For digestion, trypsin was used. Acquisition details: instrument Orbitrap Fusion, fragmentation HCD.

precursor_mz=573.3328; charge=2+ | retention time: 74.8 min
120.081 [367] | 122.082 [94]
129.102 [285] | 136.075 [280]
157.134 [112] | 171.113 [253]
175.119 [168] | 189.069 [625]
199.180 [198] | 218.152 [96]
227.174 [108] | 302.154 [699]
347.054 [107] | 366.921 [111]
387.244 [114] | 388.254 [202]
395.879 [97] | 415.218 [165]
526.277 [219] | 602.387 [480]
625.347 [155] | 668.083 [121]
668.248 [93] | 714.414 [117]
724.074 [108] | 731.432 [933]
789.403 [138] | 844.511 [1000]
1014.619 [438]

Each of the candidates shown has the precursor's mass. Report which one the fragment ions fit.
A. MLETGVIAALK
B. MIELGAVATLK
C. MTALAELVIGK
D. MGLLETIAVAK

D

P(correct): 99%
Peak identities: y2 218.15 | y4 388.25 | y6 602.39 | y7 731.43 | y8 844.51 | y10 1014.62 | b2 189.07 | b3 302.15 | y1-18 129.10 | y7-17 714.41 | b5-18 526.28 | internal-GL 171.11 | internal-LL-28 199.18 | internal-LL 227.17 | internal-ETIA 415.22